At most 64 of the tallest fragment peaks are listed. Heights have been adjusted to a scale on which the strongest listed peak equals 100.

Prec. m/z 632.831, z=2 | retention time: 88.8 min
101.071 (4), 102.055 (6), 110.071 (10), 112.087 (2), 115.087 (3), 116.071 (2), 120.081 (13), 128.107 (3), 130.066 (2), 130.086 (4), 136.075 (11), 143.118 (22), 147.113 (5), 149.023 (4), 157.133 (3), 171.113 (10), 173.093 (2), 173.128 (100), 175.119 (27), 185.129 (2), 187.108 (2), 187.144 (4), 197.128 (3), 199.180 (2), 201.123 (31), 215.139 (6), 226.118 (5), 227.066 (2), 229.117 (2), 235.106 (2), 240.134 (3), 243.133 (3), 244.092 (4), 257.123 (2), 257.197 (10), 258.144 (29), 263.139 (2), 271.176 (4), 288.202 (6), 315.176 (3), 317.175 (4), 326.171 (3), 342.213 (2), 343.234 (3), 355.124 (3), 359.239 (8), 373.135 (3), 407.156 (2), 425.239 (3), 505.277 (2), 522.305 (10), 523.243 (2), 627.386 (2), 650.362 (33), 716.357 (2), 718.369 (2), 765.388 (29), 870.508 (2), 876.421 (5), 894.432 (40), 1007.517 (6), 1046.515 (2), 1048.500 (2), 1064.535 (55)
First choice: SLGLEDQYAIR, probability 99%
Modifications: none
Calculated mass: 1263.6459 Da
Matched intensity: 82%
Backbone bonds with an ion: 9 of 10
Measured neutral mass: 1263.647 Da
Fragment ions: 175.119 is y1, 288.202 is y2, 359.239 is y3, 522.305 is y4, 650.362 is y5, 765.388 is y6, 894.432 is y7, 1007.517 is y8, 1064.535 is y9, 201.123 is b2, 258.144 is b3, 271.176 is y2-NH3, 342.213 is y3-NH3, 505.277 is y4-NH3, 317.175 is y5-NH3²⁺, 876.421 is y7-H2O, 1046.515 is y9-H2O, 240.134 is b3-H2O, 173.128 is a2, 143.118 is internal-LG-CO, 157.133 is internal-AI-CO, 171.113 is internal-LG, 185.129 is internal-AI, 215.139 is internal-LE-CO, 235.106 is internal-YA, 243.133 is internal-LE, 244.092 is internal-DQ, 355.124 is internal-EDQ-H2O, 373.135 is internal-EDQ, 407.156 is internal-DQY, 101.071 is imm. Q, 102.055 is imm. E, 112.087 is imm. R-NH3, 136.075 is imm. Y

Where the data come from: Source species: Schistosoma mansoni. Experimental condition: material: male head; time: adult, 45 days after mouse infection; sex: male. Enzymatic digestion was performed using trypsin.